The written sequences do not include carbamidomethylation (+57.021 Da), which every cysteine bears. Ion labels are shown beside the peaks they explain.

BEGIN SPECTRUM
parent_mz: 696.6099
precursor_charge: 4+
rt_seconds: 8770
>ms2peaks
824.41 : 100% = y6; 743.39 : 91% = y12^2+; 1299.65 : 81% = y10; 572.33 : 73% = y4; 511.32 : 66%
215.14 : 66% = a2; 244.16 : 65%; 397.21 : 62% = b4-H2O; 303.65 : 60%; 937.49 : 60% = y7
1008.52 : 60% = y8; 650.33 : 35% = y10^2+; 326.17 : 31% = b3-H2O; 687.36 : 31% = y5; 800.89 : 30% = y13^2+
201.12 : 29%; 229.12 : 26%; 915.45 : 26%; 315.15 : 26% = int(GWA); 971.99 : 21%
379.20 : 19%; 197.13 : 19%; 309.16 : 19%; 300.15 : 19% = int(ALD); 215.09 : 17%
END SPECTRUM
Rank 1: ELTAIGWALDIDSVYQAIHDHIRF (confidence 90%)
Modified residues: none; Theoretical neutral mass: 2782.4079 Da; Precursor mass error: +0.9 ppm; Bond coverage: 8 of 23; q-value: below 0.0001; Species: Streptococcus mutans; Measured neutral mass: 2782.410 Da

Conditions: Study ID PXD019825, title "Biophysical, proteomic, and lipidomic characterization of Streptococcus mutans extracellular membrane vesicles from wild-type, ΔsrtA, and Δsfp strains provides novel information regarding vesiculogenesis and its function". Sample from Streptococcus mutans serotype C. Experimental condition: material: cytoplasmic membrane; medium: Terleckyj defined medium; genotype: srtA deletion. Peptides were generated by digestion with trypsin. The experiment used Q Exactive HF as its mass spectrometer.